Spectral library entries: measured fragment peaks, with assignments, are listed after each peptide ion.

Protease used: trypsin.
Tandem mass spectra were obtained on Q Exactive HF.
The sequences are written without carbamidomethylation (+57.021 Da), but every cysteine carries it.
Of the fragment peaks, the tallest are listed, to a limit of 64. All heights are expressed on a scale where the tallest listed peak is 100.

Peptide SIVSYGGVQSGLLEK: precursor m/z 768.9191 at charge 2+
  201.122 ; intensité 100 "b(2)"
  173.128 ; intensité 87 "a(2)"
  129.102 ; intensité 81 "y(1)-H2O"
  987.542 ; intensité 55 "y(10)"
  1237.636 ; intensité 38 "y(12)"
  136.075 ; intensité 38 "Y immonium"
  1223.703 ; intensité 34
  187.143 ; intensité 25
  1150.605 ; intensité 23 "y(11)"
  646.378 ; intensité 22 "y(6)"
  120.080 ; intensité 21
  147.112 ; intensité 20 "y(1)"
  930.520 ; intensité 18 "y(9)"
  187.107 ; intensité 18 "int VS"
  774.434 ; intensité 17 "y(7)"
  215.138 ; intensité 16 "int LE-CO"
  175.118 ; intensité 16
  300.190 ; intensité 15 "b(3)"
  389.236 ; intensité 14 "y(3)"
  369.214 ; intensité 14 "b(4)-H2O"
  223.106 ; intensité 13 "int SY-CO"
  1336.708 ; intensité 11 "y(13)"
  559.348 ; intensité 10 "y(5)"
  157.133 ; intensité 10
  130.086 ; intensité 9 "y(1)-NH3"
  757.407 ; intensité 9 "y(7)-NH3"
  237.122 ; intensité 8
  258.143 ; intensité 8 "y(2)-H2O"
  101.071 ; intensité 8 "Q immonium"
  276.155 ; intensité 8 "y(2)"
  387.225 ; intensité 7 "b(4)"
  873.489 ; intensité 7 "y(8)"
  676.398 ; intensité 6
  842.497 ; intensité 6
  169.096 ; intensité 6 "int VS-H2O"
  185.127 ; intensité 5
  743.434 ; intensité 5
  226.118 ; intensité 5
  159.112 ; intensité 5 "int VS-CO"
  185.164 ; intensité 5 "int IV-CO"
  1239.616 ; intensité 5
  1378.657 ; intensité 5
  1214.643 ; intensité 5
  332.158 ; intensité 5
  213.158 ; intensité 5 "int IV"
  775.427 ; intensité 5
  143.117 ; intensité 5
  243.133 ; intensité 5 "int LE"
  599.313 ; intensité 5
  502.319 ; intensité 5 "y(4)"
  401.179 ; intensité 5
  255.168 ; intensité 4
  214.118 ; intensité 4 "int GGV"
  240.133 ; intensité 4
  269.123 ; intensité 4
  355.160 ; intensité 4
  251.100 ; intensité 4 "int SY"
  155.081 ; intensité 4
  454.226 ; intensité 4
  319.162 ; intensité 4
  268.163 ; intensité 4
  320.123 ; intensité 4
  157.096 ; intensité 4 "int GV"
  242.186 ; intensité 4
Chance of being right: 0.99